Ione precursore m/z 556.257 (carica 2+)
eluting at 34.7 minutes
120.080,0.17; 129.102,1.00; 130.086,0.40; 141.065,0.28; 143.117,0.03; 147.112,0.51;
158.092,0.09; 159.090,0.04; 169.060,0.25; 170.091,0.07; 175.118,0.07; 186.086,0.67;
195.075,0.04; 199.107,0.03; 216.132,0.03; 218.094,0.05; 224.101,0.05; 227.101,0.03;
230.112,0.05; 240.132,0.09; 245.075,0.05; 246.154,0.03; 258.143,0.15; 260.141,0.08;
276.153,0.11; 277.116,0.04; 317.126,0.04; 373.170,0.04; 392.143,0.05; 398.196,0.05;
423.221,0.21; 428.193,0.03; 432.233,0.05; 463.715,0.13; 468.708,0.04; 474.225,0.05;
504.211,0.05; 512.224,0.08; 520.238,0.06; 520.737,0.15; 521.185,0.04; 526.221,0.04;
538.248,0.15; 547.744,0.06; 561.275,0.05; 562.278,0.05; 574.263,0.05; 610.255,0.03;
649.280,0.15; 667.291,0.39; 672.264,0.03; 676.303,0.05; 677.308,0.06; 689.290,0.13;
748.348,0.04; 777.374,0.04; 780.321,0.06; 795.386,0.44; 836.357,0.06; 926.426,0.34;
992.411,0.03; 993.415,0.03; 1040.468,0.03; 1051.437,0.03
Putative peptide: ANMKEDFEK (0.99)
PTMs: none
Formula: C47H74N12O17S
Share of listed intensity explained: 81%
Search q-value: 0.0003
Taxon: Mus musculus
Specificity: one end was not made by the enzyme
Ions assigned:
120.08: F immonium
129.10: y1-H2O
130.09: y1-NH3
147.11: y1
158.09: a2
169.06: b2-NH3
186.09: b2
245.08: int. ED
258.14: y2-H2O
260.14: int. MK
276.15: y2
277.12: int. FE
317.13: b3
373.17: int. KED
392.14: int. EDF
398.20: y6²⁺
423.22: y3
428.19: b4-NH3
463.72: y7²⁺
504.21: int. MKED
512.22: y8-NH3²⁺
520.24: y4-H2O
520.74: y8²⁺
521.19: int. EDFE
538.25: y4
547.74: parent-NH3²⁺
574.26: b5
649.28: y5-H2O
667.29: y5
672.26: b6-NH3
689.29: b6
777.37: y6-H2O
795.39: y6
836.36: b7
926.43: y7
1040.47: y8

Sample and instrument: Taxonomy: Mus musculus. Conditions of this sample: strain: C57BL/6J; material: quadriceps muscle; extract: multiplexed kinase inhibitor bead enrichment. Digestion protease: trypsin. Spectra from Q Exactive HF, fragmentation method HCD.